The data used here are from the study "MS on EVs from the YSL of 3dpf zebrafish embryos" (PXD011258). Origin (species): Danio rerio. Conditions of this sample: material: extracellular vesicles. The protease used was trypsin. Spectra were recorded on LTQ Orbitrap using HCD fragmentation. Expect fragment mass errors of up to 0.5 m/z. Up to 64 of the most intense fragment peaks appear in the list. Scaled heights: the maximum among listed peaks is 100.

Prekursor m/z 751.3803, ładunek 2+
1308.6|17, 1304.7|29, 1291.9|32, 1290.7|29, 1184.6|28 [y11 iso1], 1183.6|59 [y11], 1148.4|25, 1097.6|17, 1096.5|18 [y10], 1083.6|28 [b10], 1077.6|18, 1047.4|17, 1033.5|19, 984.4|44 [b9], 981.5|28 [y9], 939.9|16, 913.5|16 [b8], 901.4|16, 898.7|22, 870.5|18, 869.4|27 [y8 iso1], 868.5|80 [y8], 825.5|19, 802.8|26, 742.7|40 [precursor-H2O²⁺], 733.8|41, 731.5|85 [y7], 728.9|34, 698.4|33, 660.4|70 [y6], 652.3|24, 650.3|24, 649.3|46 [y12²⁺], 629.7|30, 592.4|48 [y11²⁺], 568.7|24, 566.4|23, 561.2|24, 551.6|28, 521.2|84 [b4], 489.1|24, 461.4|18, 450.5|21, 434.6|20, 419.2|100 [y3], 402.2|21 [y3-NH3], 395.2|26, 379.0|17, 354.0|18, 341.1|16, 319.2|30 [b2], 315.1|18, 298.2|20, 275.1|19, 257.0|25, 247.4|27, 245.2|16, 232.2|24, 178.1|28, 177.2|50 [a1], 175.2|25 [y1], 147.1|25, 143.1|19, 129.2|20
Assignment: (cam)-FNSDLHAAAVPFR - 75%